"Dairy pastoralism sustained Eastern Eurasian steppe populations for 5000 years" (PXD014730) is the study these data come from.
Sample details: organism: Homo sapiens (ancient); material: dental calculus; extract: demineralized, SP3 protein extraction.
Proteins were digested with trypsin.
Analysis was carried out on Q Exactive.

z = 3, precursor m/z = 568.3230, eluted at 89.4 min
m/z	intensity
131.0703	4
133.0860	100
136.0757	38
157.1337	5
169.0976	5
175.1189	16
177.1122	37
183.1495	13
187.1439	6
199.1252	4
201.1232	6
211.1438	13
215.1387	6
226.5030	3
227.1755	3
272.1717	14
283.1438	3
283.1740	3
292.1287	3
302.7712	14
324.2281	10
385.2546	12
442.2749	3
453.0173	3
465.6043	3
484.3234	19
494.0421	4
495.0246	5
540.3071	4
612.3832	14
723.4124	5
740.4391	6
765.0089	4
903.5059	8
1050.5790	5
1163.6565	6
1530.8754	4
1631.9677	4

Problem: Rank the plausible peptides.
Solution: ITDPILFYQQVIPR
Match probability: 0.99

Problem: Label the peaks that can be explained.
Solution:
| m/z | ion |
|---|---|
| 136.0757 | imm Y |
| 175.1189 | y1 |
| 187.1439 | a2 |
| 215.1387 | b2 |
| 272.1717 | y2 |
| 324.2281 | internal-PIL |
| 385.2546 | y3 |
| 484.3234 | y4 |
| 540.3071 | b5 |
| 612.3832 | y5 |
| 723.4124 | y6-NH3 |
| 740.4391 | y6 |
| 903.5059 | y7 |
| 1050.5790 | y8 |
| 1163.6565 | y9 |

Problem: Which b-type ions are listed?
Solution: b2 and b5.

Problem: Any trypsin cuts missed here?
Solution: Missed cleavages: none.

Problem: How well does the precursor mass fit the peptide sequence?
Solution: A theoretical m/z of 568.3224 puts the error at +1.0 ppm.

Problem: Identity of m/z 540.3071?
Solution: The peak at m/z 540.3071 is b5: the first 5 residues (ITDPI), charge 1+.